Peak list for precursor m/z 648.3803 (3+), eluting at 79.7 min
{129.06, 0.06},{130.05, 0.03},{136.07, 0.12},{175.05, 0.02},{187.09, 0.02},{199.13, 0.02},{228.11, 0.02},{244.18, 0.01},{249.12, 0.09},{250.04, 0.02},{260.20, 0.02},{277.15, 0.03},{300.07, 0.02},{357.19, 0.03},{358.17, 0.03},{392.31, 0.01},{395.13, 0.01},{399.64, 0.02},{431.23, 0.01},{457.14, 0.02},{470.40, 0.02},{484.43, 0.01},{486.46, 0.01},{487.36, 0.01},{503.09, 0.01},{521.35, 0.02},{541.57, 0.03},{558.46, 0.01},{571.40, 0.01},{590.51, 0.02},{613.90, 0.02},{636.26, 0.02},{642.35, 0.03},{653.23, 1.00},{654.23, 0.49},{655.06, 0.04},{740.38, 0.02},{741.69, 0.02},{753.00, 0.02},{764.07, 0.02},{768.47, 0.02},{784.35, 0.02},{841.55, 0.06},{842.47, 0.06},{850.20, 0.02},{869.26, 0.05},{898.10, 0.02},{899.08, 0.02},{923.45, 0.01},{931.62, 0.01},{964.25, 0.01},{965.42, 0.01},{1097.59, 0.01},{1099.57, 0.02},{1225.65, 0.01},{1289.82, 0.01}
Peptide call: EKLDCKANSLEIIIILK
Match confidence: fairly confident, 90%
PTMs: none
Chemical formula: C87H155N21O26S
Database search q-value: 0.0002
From protein: Peptide-N(4)-(N-acetyl-beta-glucosaminyl)asparagine amidase (XELAEV_18031057mg, A0A974HFE3)
Neutral mass: 1942.119 Da
Annotated peaks:
841.55 y7
129.06 y1-H2O
642.35 precursor-H2O+++

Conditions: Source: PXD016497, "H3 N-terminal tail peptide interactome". Sample: Xenopus laevis. Conditions of this sample: material: egg extract; extract: biotinylated H3.3 N-terminal tail peptide pull-down, streptavidin beads. Proteins were proteolysed with trypsin. MS instrument: Orbitrap Fusion | fragmentation: HCD. Fragments were measured at unit resolution, so match them within 0.5 m/z.